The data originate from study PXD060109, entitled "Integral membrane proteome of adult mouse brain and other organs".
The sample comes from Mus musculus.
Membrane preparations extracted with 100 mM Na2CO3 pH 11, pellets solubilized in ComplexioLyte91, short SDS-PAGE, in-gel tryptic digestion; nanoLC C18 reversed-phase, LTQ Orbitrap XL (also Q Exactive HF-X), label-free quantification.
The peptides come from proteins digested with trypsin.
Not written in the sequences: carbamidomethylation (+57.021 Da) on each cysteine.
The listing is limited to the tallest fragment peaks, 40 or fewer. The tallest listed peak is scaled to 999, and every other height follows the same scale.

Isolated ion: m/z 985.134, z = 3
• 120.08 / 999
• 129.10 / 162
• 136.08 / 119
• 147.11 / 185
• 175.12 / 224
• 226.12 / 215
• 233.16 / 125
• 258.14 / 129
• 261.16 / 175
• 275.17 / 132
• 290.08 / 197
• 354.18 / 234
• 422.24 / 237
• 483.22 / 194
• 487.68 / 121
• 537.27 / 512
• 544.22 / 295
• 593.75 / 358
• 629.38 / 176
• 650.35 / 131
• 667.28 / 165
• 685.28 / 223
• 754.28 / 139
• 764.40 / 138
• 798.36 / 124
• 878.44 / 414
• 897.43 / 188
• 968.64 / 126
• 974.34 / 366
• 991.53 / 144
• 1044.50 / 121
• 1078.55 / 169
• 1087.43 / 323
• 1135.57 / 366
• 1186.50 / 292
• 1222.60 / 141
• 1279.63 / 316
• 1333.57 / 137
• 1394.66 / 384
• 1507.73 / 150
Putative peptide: ECPQQESDIVFLIDGSGSINNIDFQK (99%)
Modified residues: only the fixed ones | Residues the ladder does not order: E1-C2, P3-D8
Assignments:
y(1): 147.11
y(2): 275.17
y(3): 422.24
y(4): 537.27
y(5): 650.35
y(6): 764.40
y(7): 878.44
y(8): 991.53
y(9): 1078.55
y(10): 1135.57
y(11): 1222.60
y(12): 1279.63
y(13): 1394.66
y(14): 1507.73
b(2): 290.08
b(8): 974.34
b(9): 1087.43
b(10): 1186.50
b(11): 1333.57
y(1)-H2O: 129.10
y(2)-NH3: 258.14
b(6)-H2O: 754.28
int(PQ): 226.12
int(FL-CO): 233.16
int(FL): 261.16
int(PQQ): 354.18
int(PQQE): 483.22
int(PQQESD): 685.28
imm F: 120.08